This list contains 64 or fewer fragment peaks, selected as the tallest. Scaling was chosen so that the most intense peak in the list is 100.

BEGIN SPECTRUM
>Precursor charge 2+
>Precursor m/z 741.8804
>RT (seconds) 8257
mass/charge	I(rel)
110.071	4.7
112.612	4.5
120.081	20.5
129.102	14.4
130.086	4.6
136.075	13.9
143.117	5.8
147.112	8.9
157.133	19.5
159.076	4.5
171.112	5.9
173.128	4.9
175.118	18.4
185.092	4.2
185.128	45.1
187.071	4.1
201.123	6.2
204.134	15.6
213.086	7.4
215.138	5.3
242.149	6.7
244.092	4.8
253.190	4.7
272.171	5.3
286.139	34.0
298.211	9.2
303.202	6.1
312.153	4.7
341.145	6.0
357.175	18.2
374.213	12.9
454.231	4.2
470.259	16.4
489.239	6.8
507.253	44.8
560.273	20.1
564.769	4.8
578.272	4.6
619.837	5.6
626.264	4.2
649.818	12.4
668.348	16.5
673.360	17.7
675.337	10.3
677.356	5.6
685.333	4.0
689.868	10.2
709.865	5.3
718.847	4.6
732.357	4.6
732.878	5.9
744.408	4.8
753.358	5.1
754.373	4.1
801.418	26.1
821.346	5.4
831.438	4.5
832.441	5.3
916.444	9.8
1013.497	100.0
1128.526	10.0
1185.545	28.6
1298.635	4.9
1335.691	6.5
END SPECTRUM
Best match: LALGDPDGAIADQAR
P(correct): 99%
Elemental formula: C62H103N19O23
Calculated mass: 1481.7474 Da
Precursor mass error: -0.8 ppm
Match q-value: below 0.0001
Observed mass: 1481.746 Da
Peak labels: 143.117: int LG-CO; 157.133: a2; 159.076: int AD-CO; 171.112: int LG; 175.118: y1; 185.092: int DP-CO; 185.128: b2; 187.071: int AD; 213.086: int DP; 242.149: int ALG; 244.092: int DQ; 286.139: int LGD; 298.211: b3; 341.145: int PDGA; 357.175: int ALGD; 374.213: y3; 454.231: int PDGAI; 470.259: b5; 489.239: y4; 507.253: y10^2; 560.273: y5; 564.769: y11^2; 649.818: y13^2; 673.360: y6; 685.333: y14^2; 732.878: prec-H2O^2; 801.418: y8; 916.444: y9; 1013.497: y10; 1128.526: y11; 1185.545: y12; 1298.635: y13

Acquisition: Conditions of this sample: organism: Synechococcus; treatment: cyanophage infection. Proteolysis was carried out with trypsin. Fragmentation was carried out by HCD, with Q Exactive as the instrument.